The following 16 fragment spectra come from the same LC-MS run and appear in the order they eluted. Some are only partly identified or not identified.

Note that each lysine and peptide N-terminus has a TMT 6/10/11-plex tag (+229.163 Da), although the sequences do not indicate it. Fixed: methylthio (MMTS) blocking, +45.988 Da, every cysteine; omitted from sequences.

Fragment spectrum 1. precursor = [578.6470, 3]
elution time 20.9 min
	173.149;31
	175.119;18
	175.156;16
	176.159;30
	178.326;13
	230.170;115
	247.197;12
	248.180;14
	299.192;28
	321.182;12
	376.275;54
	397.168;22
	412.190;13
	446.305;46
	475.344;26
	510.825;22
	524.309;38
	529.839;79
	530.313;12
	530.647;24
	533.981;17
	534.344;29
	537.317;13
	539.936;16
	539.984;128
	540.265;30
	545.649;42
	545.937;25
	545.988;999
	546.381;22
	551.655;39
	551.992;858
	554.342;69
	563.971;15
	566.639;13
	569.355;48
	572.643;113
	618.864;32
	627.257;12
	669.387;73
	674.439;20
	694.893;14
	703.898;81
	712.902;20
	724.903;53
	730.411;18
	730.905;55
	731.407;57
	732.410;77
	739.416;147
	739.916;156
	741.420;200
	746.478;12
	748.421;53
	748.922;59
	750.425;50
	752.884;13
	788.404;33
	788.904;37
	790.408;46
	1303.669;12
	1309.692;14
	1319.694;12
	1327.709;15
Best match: S[Phospho]TESEKSAK
Assignment confidence: 95%
Monoisotopic mass: 1732.9217 Da | Precursor mass error: -1.4 ppm | Matched intensity: 35% | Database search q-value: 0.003 | Source protein: NADH dehydrogenase [ubiquinone] flavoprotein 3, mitochondrial (Ndufv3, Q8BK30) | Order not fixed by the main ion series: S7-A8
Labelled peaks:
mz,ion
230.170,whole tag
376.275,y1
397.168,b1
446.305,y4++
510.825,y5++
534.344,y3
545.988,parent-H3PO4+++
554.342,y6++
572.643,parent-H2O+++
618.864,y7++
627.257,b3
669.387,y8++

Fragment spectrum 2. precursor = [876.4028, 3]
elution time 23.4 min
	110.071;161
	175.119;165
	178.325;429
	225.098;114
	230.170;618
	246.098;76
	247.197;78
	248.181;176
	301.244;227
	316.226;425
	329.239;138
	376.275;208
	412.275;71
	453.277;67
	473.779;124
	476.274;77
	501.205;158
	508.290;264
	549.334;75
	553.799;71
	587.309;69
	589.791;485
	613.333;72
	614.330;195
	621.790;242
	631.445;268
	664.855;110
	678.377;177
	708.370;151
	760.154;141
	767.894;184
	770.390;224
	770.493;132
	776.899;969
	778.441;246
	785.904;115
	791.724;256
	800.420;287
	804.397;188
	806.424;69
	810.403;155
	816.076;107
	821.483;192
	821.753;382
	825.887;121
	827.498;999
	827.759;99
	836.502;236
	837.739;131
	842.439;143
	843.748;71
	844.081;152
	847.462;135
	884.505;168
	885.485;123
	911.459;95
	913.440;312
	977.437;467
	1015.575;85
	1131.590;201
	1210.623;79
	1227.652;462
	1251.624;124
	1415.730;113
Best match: unknown

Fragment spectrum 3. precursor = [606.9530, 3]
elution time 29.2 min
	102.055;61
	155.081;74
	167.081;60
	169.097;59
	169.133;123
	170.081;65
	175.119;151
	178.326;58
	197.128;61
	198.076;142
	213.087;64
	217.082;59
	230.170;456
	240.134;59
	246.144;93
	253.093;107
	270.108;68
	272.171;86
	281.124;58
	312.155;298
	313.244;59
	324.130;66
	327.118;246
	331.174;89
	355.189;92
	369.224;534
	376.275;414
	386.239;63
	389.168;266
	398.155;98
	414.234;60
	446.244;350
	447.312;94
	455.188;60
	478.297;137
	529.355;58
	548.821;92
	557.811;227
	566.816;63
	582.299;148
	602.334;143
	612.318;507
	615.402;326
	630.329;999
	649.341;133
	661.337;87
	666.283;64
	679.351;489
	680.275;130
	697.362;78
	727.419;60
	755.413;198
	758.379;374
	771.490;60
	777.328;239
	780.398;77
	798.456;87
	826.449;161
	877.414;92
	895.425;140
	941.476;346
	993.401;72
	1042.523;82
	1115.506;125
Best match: SEPSPVDTPGSS[Phospho]PPR
Assignment confidence: 95%
Lower-ranked matches: SEPSPVDTPGS[Phospho]SPPR (5%)
Monoisotopic mass: 1817.8400 Da | Precursor mass error: -1.5 ppm | Matched intensity: 59% | Source protein: Neural precursor cell expressed, developmentally down-regulated gene 4-like (Nedd4l, A0A571BG49) | Order not fixed by the main ion series: S1-E2, P3-S4, P5-V6, G10-S12
Labelled peaks (first sequence):
mz,ion
102.055,E immonium
155.081,int. PG
169.133,int. PV-CO
175.119,y1
197.128,int. PV
217.082,int. DT
230.170,whole tag
272.171,y2
312.155,int. PVD
369.224,y3
389.168,y7++
446.244,b2
582.299,y6-H3PO4
602.334,a4
612.318,b4-H2O
630.329,b4
679.351,y7-H3PO4
680.275,y6
777.328,y7
780.398,y8-H3PO4
798.456,a6
826.449,b6
895.425,y9-H3PO4
941.476,b7
993.401,y9
1042.523,b8

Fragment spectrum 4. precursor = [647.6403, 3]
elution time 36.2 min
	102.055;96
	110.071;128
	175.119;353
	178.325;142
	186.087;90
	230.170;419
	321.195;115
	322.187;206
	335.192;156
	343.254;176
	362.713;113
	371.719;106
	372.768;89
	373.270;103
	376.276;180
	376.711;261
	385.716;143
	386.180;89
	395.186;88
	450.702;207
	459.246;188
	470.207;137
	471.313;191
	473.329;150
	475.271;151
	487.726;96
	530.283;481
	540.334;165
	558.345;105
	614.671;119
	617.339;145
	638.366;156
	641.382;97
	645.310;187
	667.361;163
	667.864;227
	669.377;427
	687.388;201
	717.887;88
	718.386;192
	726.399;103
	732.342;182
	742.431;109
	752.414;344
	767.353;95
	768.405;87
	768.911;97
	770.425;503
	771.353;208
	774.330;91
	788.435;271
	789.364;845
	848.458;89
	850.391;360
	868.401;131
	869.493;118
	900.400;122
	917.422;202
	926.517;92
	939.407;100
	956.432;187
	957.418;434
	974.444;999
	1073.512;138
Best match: IQSQ[Deamidated]T[Phospho]VGQGSDAHFR
Assignment confidence: 90%
Monoisotopic mass: 1939.8992 Da | Precursor mass error: -0.1 ppm | Matched intensity: 65% | Source protein: Titin (Ttn, A2ASS6) | Order not fixed by the main ion series: none
Labelled peaks:
mz,ion
110.071,H immonium
175.119,y1
186.087,int. GQ
230.170,whole tag
322.187,y2
343.254,b1
386.180,y7-H2O++
395.186,y7++
450.702,y8-NH3++
459.246,y3
471.313,b2
487.726,y9++
530.283,y4
540.334,b3-H2O
558.345,b3
645.310,y5
669.377,b4-H2O
687.388,b4
732.342,y6
770.425,b5-H3PO4
771.353,y7-H2O
789.364,y7
850.391,b5-H2O
868.401,b5
869.493,b6-H3PO4
900.400,y8-NH3
917.422,y8
926.517,b7-H3PO4
956.432,y9-H2O
957.418,y9-NH3
974.444,y9
1073.512,y10

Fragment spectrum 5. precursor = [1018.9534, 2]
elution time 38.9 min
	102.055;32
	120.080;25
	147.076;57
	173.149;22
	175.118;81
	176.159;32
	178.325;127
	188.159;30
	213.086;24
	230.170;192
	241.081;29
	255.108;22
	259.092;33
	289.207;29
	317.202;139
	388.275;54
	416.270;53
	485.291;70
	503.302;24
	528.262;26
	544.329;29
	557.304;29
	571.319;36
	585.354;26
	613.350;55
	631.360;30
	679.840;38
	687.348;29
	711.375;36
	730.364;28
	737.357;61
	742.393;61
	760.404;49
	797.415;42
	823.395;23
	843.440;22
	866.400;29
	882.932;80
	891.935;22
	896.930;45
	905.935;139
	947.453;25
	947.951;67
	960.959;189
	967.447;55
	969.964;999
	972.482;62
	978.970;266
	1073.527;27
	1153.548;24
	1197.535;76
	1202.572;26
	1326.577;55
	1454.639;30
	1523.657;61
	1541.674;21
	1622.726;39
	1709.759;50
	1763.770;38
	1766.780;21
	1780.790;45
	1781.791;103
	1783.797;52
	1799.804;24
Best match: SVS[Phospho]QETETERETGFQ
Assignment confidence: 90%
Lower-ranked matches: SVSQET[Phospho]ETERETGFQ (5%)
Monoisotopic mass: 2035.8938 Da | Precursor mass error: -0.8 ppm | Matched intensity: 55% | Source protein: Cardiac-enriched FHL2-interacting protein (CEFIP, D3Z1D3) | Order not fixed by the main ion series: T6-E7, R10-F14
Labelled peaks (first sequence):
mz,ion
102.055,E immonium
120.080,F immonium
147.076,y1
230.170,whole tag
289.207,a1
317.202,b1
388.275,a2
416.270,b2
485.291,b3-H3PO4
613.350,b4-H3PO4
679.840,b10-H3PO4++
737.357,y6
742.393,b5-H3PO4
823.395,b13-H3PO4++
843.440,b6-H3PO4
866.400,y7
896.930,b14-H3PO4++
967.447,y8
969.964,parent-H3PO4++
972.482,b7-H3PO4
1073.527,b8-H3PO4
1197.535,y10
1202.572,b9-H3PO4
1326.577,y11
1454.639,y12
1523.657,y13-H3PO4
1622.726,y14-H3PO4

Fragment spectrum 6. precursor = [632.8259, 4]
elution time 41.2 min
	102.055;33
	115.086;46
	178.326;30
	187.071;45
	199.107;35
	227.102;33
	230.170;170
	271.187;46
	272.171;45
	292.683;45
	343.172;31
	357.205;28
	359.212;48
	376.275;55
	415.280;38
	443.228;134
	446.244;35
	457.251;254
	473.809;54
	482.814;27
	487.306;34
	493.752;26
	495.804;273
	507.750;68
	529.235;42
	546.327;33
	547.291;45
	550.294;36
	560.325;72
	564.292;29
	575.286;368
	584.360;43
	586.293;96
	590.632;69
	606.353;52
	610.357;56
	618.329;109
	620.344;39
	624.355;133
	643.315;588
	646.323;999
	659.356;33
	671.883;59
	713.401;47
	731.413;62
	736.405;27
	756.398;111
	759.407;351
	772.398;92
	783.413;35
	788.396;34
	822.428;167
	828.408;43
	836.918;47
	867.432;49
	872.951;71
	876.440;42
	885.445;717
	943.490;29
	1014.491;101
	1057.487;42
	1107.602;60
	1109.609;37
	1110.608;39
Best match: no peptide assigned

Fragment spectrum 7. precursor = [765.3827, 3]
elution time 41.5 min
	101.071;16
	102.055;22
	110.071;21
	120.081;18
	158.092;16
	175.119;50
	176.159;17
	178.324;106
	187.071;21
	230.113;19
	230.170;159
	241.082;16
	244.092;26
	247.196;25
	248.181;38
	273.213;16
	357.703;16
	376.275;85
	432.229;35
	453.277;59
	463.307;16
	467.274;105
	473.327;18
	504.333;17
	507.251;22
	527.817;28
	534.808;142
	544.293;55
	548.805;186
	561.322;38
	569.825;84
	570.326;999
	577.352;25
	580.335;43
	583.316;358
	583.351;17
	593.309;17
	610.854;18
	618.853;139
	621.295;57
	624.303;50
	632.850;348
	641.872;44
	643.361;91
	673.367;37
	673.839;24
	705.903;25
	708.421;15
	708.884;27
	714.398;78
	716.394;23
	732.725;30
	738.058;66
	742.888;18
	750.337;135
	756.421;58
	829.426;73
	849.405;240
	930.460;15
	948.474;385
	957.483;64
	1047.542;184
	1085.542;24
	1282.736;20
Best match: SDSGKYCVVVENSTGSR via the M+2 peak
Assignment confidence: 99%
Monoisotopic mass: 2291.1292 Da | Matched intensity: 31% | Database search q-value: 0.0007 | Source protein: Titin (Ttn, A2ASS6) | Order not fixed by the main ion series: S1-D2, S3-K5, S13-S16
Labelled peaks:
mz,ion
102.055,E immonium
158.092,y1-NH3
175.119,y1
230.170,whole tag
432.229,b2
467.274,b5++
507.251,y5
548.805,b6++
621.295,y6
750.337,y7
849.405,y8
930.460,y9-H2O
948.474,y9
1047.542,y10

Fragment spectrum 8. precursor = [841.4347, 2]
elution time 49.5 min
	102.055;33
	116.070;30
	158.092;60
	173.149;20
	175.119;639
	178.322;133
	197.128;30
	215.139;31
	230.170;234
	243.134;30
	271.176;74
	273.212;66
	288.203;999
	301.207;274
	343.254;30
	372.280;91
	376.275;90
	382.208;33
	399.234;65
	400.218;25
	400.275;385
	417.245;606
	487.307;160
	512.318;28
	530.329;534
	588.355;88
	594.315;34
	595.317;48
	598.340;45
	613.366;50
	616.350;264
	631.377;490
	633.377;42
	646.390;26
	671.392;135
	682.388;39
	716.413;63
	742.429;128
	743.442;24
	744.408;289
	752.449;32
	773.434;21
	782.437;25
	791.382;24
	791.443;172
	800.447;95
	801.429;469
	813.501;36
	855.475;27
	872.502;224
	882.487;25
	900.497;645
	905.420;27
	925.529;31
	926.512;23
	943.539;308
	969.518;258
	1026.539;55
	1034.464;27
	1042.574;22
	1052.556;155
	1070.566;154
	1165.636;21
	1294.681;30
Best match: AVSEQGVCTLEIR via the M+2 peak
Assignment confidence: 99%
Monoisotopic mass: 1678.8585 Da | Matched intensity: 75% | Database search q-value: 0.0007 | Source protein: Myosin-binding protein H (Mybph, P70402) | Order not fixed by the main ion series: none
Labelled peaks:
mz,ion
102.055,E immonium
158.092,y1-NH3
175.119,y1
197.128,int. TL-H2O
215.139,int. TL
230.170,whole tag
243.134,int. LE
271.176,y2-NH3
273.212,a1
288.203,y2
301.207,b1
372.280,a2
399.234,y3-H2O
400.218,y3-NH3
400.275,b2
417.245,y3
487.307,b3
512.318,y4-H2O
530.329,y4
588.355,a4
598.340,b4-H2O
613.366,y5-H2O
616.350,b4
631.377,y5
716.413,a5
744.408,b5
773.434,a6
801.429,b6
872.502,a7
882.487,b7-H2O
900.497,b7

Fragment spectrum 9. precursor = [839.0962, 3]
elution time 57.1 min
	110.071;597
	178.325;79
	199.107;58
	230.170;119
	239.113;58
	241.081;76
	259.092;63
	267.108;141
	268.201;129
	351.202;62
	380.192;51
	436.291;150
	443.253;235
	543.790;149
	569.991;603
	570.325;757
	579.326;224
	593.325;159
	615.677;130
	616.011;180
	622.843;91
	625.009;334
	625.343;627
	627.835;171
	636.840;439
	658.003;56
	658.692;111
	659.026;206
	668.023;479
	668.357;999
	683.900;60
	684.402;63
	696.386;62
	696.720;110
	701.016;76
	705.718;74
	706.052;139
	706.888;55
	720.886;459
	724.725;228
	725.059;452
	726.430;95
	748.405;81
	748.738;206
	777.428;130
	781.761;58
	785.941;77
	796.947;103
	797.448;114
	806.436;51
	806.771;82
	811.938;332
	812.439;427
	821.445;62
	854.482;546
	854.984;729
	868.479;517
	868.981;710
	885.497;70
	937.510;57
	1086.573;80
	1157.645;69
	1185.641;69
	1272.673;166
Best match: SVRPTDSNVSPAIS[Phospho]IHEIGAVG
Assignment confidence: 75%
Lower-ranked matches: something unlisted (25%)
Labelled peaks:
mz,ion
110.071,H immonium
230.170,whole tag
380.192,int. IHE
443.253,b6++
543.790,b8++
593.325,b9++
627.835,b10-H2O++
636.840,b10++
720.886,b12++
777.428,b13++
806.436,parent-H3PO4+++
806.771,parent-H3PO4+++ 13C
811.938,b14-H3PO4++
812.439,b14-H3PO4++ 13C
868.479,b6-NH3
885.497,b6
1086.573,b8
1157.645,a9
1185.641,b9
1272.673,b10

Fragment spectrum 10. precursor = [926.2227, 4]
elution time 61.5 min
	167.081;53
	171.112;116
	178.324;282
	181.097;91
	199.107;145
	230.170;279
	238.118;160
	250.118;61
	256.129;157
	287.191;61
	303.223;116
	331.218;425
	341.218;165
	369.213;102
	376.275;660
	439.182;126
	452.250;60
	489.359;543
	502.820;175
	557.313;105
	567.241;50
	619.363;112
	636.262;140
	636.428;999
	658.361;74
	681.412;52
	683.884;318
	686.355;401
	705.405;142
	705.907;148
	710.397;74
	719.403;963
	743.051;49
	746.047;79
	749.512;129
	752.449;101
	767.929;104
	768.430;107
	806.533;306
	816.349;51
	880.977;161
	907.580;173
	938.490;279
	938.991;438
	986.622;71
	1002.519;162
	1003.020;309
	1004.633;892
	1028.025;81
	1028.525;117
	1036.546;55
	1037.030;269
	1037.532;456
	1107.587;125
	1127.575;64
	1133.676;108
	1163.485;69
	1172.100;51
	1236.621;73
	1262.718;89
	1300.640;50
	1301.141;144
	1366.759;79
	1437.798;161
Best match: TPEEPPKEAPPEDQS[Phospho]PTAEEPTGIFLK
Assignment confidence: 95%
Monoisotopic mass: 3700.8733 Da | Precursor mass error: -3.1 ppm | Matched intensity: 85% | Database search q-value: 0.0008 | Source protein: Myosin-binding protein C, fast-type (Mybpc2, Q5XKE0) | Order not fixed by the main ion series: P2-E3, P5-K7, P11-E12, S15-A18
Labelled peaks:
mz,ion
171.112,int. GI
181.097,int. PT-H2O
199.107,int. PT
230.170,whole tag
238.118,int. PTG-H2O
256.129,int. PTG
303.223,a1
331.218,b1
369.213,int. PTGI
376.275,y1
439.182,int. PPED
489.359,y2
502.820,y7++
557.313,b3
567.241,int. PPEDQ
619.363,b7++
636.428,y3
658.361,a4
681.412,int. EPPK
683.884,b8++
686.355,b4
710.397,b9-H2O++
719.403,b9++
749.512,y4
752.449,int. PPKEA
767.929,b10++
768.430,b10++ 13C
806.533,y5
880.977,b12++
907.580,y6
938.490,b13++
938.991,b13++ 13C
986.622,y7-H2O
1002.519,b14++
1003.020,b14++ 13C
1004.633,y7
1037.030,b15-H3PO4++
1037.532,b15-H3PO4++ 13C
1133.676,y8
1262.718,y9
1300.640,b20-H3PO4++
1301.141,b20-H3PO4++ 13C
1366.759,b8
1437.798,b9

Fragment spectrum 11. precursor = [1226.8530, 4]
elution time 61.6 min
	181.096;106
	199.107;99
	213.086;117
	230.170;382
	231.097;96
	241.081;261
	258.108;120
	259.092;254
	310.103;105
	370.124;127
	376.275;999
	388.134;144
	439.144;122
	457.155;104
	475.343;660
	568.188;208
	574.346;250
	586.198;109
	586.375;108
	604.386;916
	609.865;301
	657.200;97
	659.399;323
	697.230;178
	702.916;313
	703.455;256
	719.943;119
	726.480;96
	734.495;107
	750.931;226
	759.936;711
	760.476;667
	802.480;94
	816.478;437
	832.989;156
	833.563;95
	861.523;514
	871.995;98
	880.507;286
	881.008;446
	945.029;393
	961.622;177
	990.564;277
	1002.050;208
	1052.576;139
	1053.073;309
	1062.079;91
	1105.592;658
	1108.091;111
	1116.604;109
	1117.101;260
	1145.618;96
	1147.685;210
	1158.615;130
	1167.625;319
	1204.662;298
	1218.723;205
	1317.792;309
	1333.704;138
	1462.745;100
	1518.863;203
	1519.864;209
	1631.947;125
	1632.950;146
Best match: FKVQGEAVSNIQENTQT[Phospho]PTVQEESEEEEVDETGVEVK via the M+1 peak
Assignment confidence: 60%
Lower-ranked matches: FKVQGEAVSNIQENTQTPTVQEES[Phospho]EEEEVDETGVEVK via the M+1 peak (20%); FKVQGEAVSNIQENTQTPT[Phospho]VQEESEEEEVDETGVEVK via the M+1 peak (15%)
Source protein: Nascent polypeptide-associated complex subunit alpha (Naca, Q60817)
Labelled peaks (first sequence):
mz,ion
181.096,int. PT-H2O
199.107,int. PT
213.086,int. ET-H2O
230.170,whole tag
231.097,int. ET
241.081,int. EE-H2O
258.108,int. QE
259.092,int. EE
370.124,int. EEE-H2O
376.275,y1
388.134,int. EEE
475.343,y2
574.346,b6++
586.375,y3-H2O
604.386,y3
609.865,b7++
659.399,b8++
702.916,b9++
703.455,y4
734.495,b2
750.931,b10-H2O++
759.936,b10++
760.476,y5
816.478,b11++
833.563,b3
861.523,y6
871.995,b12-NH3++
880.507,b12++
881.008,b12++ 13C
945.029,b13++
961.622,b4
990.564,y7
1002.050,b14++
1052.576,b15++
1053.073,b15++ 13C
1105.592,y8
1108.091,b16-NH3++
1116.604,b16++
1117.101,b16++ 13C
1147.685,b6
1204.662,y9
1218.723,b7
1317.792,b8
1333.704,y10
1462.745,y11
1518.863,b10
1519.864,b10 13C
1631.947,b11
1632.950,b11 13C

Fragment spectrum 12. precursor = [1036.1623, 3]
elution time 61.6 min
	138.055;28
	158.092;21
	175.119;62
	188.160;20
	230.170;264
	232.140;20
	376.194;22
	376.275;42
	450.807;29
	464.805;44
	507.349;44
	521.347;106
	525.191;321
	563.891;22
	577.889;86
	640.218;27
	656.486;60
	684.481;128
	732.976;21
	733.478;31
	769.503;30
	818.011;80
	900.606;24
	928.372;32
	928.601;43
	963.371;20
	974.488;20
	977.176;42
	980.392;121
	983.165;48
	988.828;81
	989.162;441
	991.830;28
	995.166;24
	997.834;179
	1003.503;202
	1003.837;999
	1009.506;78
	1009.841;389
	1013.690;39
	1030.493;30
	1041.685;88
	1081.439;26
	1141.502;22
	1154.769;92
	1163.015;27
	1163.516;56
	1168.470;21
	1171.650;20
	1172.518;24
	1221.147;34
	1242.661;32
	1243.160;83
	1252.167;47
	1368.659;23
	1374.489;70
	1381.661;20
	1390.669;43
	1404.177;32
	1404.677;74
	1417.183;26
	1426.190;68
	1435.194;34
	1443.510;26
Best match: PKPFIIPGRTS[Phospho]GCSTPSGVDCGSGR
Assignment confidence: 90%
Lower-ranked matches: PKPFIIPGRT[Phospho]SGCSTPSGVDCGSGR (10%)
Monoisotopic mass: 3105.4675 Da | Precursor mass error: -0.8 ppm | Matched intensity: 43% | Source protein: PDZ and LIM domain protein 3 (Pdlim3, A0A1B0GSX6) | Order not fixed by the main ion series: P1-K2, P3-F4, P7-R9, T10-S11, G12-C13, P16-V19, G22-S23
Labelled peaks (first sequence):
mz,ion
158.092,y1-NH3
175.119,y1
230.170,whole tag
232.140,y2
376.194,y4
464.805,b4++
521.347,b5++
525.191,y5
577.889,b6++
640.218,y6
656.486,a2
684.481,b2
732.976,b9++
733.478,b9++ 13C
818.011,b11-H3PO4++
900.606,a4
928.601,b4
963.371,y10-NH3
980.392,y10
1003.503,parent-H3PO4+++
1013.690,a5
1030.493,parent-NH3+++
1041.685,b5
1081.439,y11
1154.769,b6
1163.015,y23-H3PO4++
1163.516,y23-H3PO4++ 13C
1168.470,y12
1242.661,b20-H3PO4++
1243.160,b20-H3PO4++ 13C
1374.489,y14
1443.510,y15-H3PO4

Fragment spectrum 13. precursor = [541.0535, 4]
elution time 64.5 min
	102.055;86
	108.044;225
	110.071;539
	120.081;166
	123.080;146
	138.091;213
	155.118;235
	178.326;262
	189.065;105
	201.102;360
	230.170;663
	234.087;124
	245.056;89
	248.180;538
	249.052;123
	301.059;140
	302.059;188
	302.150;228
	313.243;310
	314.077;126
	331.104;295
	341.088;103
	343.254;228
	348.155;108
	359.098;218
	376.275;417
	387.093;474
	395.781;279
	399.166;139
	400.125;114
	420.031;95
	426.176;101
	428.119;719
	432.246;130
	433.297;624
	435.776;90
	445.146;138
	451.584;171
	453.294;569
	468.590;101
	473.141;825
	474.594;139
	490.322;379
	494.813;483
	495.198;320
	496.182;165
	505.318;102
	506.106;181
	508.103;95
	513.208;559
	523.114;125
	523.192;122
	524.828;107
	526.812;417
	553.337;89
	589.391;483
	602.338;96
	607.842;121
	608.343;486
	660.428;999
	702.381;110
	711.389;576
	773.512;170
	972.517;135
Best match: LFVALQGCM[Oxidation]DKGK via the M+2 peak
Assignment confidence: 90%
Lower-ranked matches: LFVALQ[Deamidated]GCM[Oxidation]DKGK via the M+1 peak (10%)
Monoisotopic mass: 2158.1921 Da | Matched intensity: 34% | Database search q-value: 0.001 | Source protein: Very long-chain specific acyl-CoA dehydrogenase, mitochondrial (Acadvl, P50544) | Order not fixed by the main ion series: Q6-C8
Labelled peaks (first sequence):
mz,ion
120.081,F immonium
230.170,whole tag
343.254,b1
376.275,y1
395.781,y3++
433.297,y2
453.294,y4++
490.322,b2
494.813,y5-CH4SO++
526.812,y5++
589.391,b3
660.428,b4
773.512,b5

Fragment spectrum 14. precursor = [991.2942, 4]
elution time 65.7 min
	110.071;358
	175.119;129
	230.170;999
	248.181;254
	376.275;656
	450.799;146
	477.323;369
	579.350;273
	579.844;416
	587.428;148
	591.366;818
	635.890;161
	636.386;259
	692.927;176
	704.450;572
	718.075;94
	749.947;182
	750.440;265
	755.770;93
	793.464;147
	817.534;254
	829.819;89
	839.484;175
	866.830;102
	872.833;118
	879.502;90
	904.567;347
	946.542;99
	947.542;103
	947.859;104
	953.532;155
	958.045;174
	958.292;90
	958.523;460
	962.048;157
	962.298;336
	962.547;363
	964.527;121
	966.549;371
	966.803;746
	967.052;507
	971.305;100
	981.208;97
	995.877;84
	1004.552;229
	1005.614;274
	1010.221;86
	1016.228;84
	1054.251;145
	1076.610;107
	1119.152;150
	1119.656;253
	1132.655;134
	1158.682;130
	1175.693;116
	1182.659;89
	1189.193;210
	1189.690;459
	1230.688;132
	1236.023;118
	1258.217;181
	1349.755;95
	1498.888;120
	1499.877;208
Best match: KIAEQ[Deamidated]ELLDAS[Phospho]ERVQLLHTQNTSLINTK via the M+1 peak
Assignment confidence: 80%
Lower-ranked matches: KIAEQELLDAS[Phospho]ERVQLLHTQNTSLINTK via the M+2 peak (5%); something unlisted (15%)
Labelled peaks (first sequence):
mz,ion
110.071,H immonium
230.170,whole tag
376.275,y1
450.799,b4++
477.323,y2
579.844,b6++
587.428,b1
591.366,y3
636.386,b7++
692.927,b8++
704.450,y4
750.440,b9++
817.534,y5
904.567,y6
966.549,parent-H3PO4++++
966.803,parent-H3PO4++++ 13C
967.052,parent-H3PO4++++ 13C2
1005.614,y7
1076.610,b15-H3PO4++
1119.656,y8
1158.682,b6
1182.659,y19-H3PO4++
1189.690,b17-H3PO4++
1230.688,y9-NH3
1258.217,b18-H3PO4++
1499.877,b9

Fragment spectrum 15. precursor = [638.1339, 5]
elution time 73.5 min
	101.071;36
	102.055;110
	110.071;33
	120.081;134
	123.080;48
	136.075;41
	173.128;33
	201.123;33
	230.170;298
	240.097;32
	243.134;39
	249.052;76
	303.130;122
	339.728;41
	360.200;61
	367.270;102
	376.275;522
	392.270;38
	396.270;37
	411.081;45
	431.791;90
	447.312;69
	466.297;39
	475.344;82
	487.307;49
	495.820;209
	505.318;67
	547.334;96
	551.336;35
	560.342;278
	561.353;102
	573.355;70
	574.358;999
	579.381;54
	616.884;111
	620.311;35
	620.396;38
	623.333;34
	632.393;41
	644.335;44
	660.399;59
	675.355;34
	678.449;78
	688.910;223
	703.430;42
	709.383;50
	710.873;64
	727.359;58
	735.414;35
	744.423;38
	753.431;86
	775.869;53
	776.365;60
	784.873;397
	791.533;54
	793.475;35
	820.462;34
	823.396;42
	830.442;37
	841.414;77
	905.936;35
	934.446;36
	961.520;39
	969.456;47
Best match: HVLVLYNCQLDM[Oxidation]TGEISFQAANAK via the M+1 peak
Assignment confidence: 80%
Lower-ranked matches: HVLVLYN[Deamidated]CQLDM[Oxidation]TGEISFQAANAK (5%); something unlisted (15%)
Source protein: Titin (Ttn, A2ASS6)
Labelled peaks (first sequence):
mz,ion
101.071,Q immonium
102.055,E immonium
110.071,H immonium
120.081,F immonium
136.075,Y immonium
230.170,whole tag
339.728,b4++
376.275,y1
396.270,b5++
447.312,y2
466.297,b2
561.353,y3
579.381,b3
632.393,y4
678.449,b4
703.430,y5
791.533,b5
961.520,y7-NH3

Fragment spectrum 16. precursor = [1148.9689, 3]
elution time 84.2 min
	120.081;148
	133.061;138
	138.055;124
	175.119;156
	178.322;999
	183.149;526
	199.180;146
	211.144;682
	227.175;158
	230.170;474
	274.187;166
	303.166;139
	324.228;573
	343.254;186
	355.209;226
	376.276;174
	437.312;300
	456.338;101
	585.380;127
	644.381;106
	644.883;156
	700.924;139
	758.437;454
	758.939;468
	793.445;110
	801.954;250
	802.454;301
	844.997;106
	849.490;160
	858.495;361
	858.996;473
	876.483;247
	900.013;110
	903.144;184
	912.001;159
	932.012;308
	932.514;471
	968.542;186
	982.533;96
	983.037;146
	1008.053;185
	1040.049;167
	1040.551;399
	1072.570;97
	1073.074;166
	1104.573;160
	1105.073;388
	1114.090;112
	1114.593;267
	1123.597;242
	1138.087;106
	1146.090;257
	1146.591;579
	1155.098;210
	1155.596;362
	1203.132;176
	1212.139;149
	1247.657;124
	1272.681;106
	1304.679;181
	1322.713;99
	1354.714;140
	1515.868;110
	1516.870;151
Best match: LLESKEELDSLM[Oxidation]TDETIANVPILILGN
Assignment confidence: 99%
Monoisotopic mass: 3443.8726 Da | Precursor mass error: +3.5 ppm | Matched intensity: 58% | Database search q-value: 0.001 | Source protein: Small COPII coat GTPase SAR1B (Sar1b, Q9CQC9) | Order not fixed by the main ion series: S4-E7, I17-I24, L25-G26
Labelled peaks:
mz,ion
133.061,y1
230.170,whole tag
303.166,y3
324.228,int. PIL
343.254,b1
437.312,int. PILI
456.338,b2
585.380,b3
644.381,b7++
644.883,b7++ 13C
700.924,b8++
758.437,b9++
758.939,b9++ 13C
793.445,b10-NH3++
801.954,b10++
802.454,b10++ 13C
849.490,b11-H2O++
858.495,b11++
858.996,b11++ 13C
932.012,b12++
932.514,b12++ 13C
982.533,b13++
983.037,b13++ 13C
1040.049,b14++
1040.551,b14++ 13C
1104.573,b15++
1105.073,b15++ 13C
1146.090,b16-H2O++
1146.591,b16-NH3++
1155.098,b16++
1155.596,b16++ 13C
1203.132,b17-NH3++
1515.868,b9
1516.870,b9 13C

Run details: The material is from Mus musculus. The sample: strain: C57BL/6J; material: quadriceps muscle; extract: TiO2 phosphopeptide enrichment (acetyl-lysine flow-through); sex: female; mixed groups: young, aged, aged + Corylin, pooled reference. The peptides come from proteins digested with trypsin. The instrument was Orbitrap Fusion Lumos.